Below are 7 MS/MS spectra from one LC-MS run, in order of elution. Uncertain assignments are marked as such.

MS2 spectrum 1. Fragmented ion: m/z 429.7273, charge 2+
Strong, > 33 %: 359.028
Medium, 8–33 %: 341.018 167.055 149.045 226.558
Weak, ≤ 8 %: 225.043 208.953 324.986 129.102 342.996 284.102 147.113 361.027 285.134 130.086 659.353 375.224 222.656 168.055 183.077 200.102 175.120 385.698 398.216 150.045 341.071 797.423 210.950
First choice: no peptide assigned
Precursor neutral mass: 857.440 Da

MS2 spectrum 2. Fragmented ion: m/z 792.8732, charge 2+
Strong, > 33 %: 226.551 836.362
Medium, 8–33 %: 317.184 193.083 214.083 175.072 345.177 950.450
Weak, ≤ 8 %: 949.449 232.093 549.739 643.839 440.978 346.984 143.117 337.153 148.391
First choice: SSGIQYLPKDESSSS
Certainty: 90%
Protein match: ribonuclease T2 (FOMPIDRAFT_1116215, S8EET7)
Precursor neutral mass: 1583.732 Da
Interpreted peaks:
m/z 193.083: y2 +SS
m/z 836.362: y8
m/z 949.449: y9 +L
m/z 175.072: b2 +SS
m/z 232.093: b3 +G
m/z 345.177: b4 +I
m/z 214.083: b3-18
m/z 317.184: a4
m/z 950.450: y9 iso1

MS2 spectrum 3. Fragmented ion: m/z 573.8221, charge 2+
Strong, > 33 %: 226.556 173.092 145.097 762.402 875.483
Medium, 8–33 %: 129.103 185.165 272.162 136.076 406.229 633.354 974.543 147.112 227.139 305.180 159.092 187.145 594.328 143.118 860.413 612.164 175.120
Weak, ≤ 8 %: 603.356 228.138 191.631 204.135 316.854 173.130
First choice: TAVIENLTTGK
Certainty: 99%
Protein match: Aspergillopepsin (FOMPIDRAFT_1119172, S8EAB0)
Precursor neutral mass: 1145.630 Da
Interpreted peaks:
m/z 147.112: y1 +K
m/z 204.135: y2 +G
m/z 305.180: y3 +T
m/z 406.229: y4 +T
m/z 633.354: y6 +NL
m/z 762.402: y7 +E
m/z 875.483: y8 +I
m/z 974.543: y9 +V
m/z 173.092: b2 +TA
m/z 272.162: b3 +V
m/z 129.103: y1-18
m/z 145.097: a2

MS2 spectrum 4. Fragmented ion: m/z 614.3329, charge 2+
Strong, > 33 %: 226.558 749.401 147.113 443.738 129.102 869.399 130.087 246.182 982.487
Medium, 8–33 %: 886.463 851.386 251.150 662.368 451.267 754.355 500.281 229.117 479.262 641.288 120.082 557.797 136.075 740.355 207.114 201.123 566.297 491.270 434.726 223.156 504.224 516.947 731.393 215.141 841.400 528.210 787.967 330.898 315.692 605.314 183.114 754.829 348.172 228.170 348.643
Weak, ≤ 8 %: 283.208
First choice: IDLHSSSEIVK
Certainty: 99%
Precursor neutral mass: 1226.651 Da
Interpreted peaks:
m/z 147.113: y1 +K
m/z 246.182: y2 +V
m/z 662.368: y6
m/z 749.401: y7 +S
m/z 886.463: y8 +H
m/z 443.738: y8^2+
m/z 500.281: y9^2+ +L
m/z 557.797: y10^2+ +D
m/z 229.117: b2 +ID
m/z 479.262: b4 +LH
m/z 566.297: b5 +S
m/z 740.355: b7 +SS
m/z 869.399: b8 +E
m/z 982.487: b9 +I
m/z 129.102: y1-18
m/z 130.087: y1-17
m/z 228.170: y2-18
m/z 731.393: y7-18
m/z 434.726: y8-18^2+
m/z 491.270: y9-18^2+
m/z 851.386: b8-18
m/z 201.123: a2
m/z 451.267: a4
m/z 223.156: internal LH-28
m/z 251.150: internal LH

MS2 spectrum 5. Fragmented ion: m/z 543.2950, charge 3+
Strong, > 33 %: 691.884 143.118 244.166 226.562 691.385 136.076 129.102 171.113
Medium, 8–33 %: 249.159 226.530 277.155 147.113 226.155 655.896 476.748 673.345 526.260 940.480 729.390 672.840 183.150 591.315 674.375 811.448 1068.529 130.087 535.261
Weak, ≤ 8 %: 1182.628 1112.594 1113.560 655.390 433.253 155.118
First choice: AVLYIQEHVE(me)STPK
Certainty: 80%
Close rivals: AVLYIQE(me)HVESTPK 5%
The site of the modification is ambiguous.
Protein match: Terpene cyclase/mutase family member (DAEQUDRAFT_744537, A0A165RG94)
Precursor neutral mass: 1626.863 Da
Interpreted peaks (best match):
m/z 147.113: y1 +K
m/z 244.166: y2 +P
m/z 674.375: y6
m/z 940.480: y8 +EH
m/z 1068.529: y9 +Q
m/z 591.315: y10^2+ +I
m/z 672.840: y11^2+ +Y
m/z 729.390: y12^2+ +L
m/z 171.113: b2 +AV
m/z 129.102: y1-18
m/z 130.087: y1-17
m/z 226.155: y2-18
m/z 526.260: y9-17^2+
m/z 143.118: a2
m/z 249.159: internal LY-28
m/z 277.155: internal LY
m/z 136.076: Y immonium
m/z 673.345: y11^2+ iso1

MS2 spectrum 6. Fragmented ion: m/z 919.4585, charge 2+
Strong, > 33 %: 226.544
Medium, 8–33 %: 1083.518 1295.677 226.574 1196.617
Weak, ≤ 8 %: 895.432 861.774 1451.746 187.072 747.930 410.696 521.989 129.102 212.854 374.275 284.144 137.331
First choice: GEAEGVVISTGPNTFFGR
Certainty: 90%
Precursor neutral mass: 1836.902 Da
Interpreted peaks:
m/z 895.432: y8
m/z 1083.518: y10 +ST
m/z 1196.617: y11 +I
m/z 1295.677: y12 +V
m/z 1451.746: y14 +GV
m/z 187.072: b2 +GE

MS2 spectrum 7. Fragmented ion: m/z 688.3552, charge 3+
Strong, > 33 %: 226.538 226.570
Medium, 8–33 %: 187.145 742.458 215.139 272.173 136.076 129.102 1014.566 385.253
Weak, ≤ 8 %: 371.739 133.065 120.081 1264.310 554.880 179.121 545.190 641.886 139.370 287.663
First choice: TIVAAGGMESMSNAPFLLPR picked at isotope +1
Certainty: 90%
Protein match: acetyl-CoA C-acetyltransferase (FOMPIDRAFT_1025840, S8DPX5)
Precursor neutral mass: 2062.044 Da (M+1 peak)
Interpreted peaks:
m/z 272.173: y2 +PR
m/z 385.253: y3 +L
m/z 742.458: y6 +PFL
m/z 371.739: y6^2+
m/z 1014.566: y9 +SNA
m/z 215.139: b2 +TI
m/z 187.145: a2
m/z 120.081: F immonium

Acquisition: The sample originates from Fomitopsis pinicola. Proteins run briefly into SDS-PAGE, excised as a single band, trypsin digested; peptides analysed by LC-MS/MS on an Orbitrap (Q-Exactive HF / Exploris 480). Enzyme: trypsin. Mass spectrometer used: Orbitrap Exploris 480.